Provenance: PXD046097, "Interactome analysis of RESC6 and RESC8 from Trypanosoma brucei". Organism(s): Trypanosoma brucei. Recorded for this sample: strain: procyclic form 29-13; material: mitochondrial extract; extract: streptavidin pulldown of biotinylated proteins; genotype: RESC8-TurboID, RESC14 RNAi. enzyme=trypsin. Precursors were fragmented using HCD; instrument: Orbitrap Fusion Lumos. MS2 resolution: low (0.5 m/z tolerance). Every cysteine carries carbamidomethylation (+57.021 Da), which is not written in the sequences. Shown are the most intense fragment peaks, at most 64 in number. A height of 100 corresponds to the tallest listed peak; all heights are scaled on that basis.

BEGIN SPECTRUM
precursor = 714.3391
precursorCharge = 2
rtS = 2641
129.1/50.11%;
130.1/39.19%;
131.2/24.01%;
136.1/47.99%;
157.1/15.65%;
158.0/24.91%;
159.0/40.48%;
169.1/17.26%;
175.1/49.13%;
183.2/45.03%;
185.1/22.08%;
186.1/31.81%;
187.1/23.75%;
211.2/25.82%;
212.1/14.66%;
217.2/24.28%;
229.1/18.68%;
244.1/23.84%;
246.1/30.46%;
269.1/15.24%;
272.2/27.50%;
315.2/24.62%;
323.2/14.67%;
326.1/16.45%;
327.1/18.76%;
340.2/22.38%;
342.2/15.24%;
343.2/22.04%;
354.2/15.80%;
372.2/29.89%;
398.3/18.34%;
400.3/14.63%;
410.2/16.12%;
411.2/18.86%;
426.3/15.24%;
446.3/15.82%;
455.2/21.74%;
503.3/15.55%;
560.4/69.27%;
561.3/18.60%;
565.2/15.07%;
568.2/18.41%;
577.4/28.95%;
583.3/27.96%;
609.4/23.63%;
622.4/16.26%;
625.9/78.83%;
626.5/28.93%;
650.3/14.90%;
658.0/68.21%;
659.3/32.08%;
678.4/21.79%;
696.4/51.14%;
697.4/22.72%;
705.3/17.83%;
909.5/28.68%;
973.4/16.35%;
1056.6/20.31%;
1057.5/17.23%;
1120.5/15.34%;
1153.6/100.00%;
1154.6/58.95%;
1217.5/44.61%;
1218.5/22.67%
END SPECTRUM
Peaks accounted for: 136.1: imm(Y); 157.1: y1-H2O; 158.0: y1-NH3; 175.1: y1; 183.2: a2; 211.2: b2; 343.2: y3-H2O; 455.2: b4; 565.2: y5; 609.4: y11²⁺; 658.0: y12²⁺; 705.3: precursor-H2O²⁺; 973.4: y9; 1120.5: y10; 1217.5: y11; 1218.5: y11 iso1
Leading candidate: LPPFGTSYGM[Oxidation]GER - 99%
Molecular formula: C63H94N16O20S
Calculated mass: 1426.6551 Da
Precursor mass error: +6.0 ppm
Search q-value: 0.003
Protein's organism: Trypanosoma brucei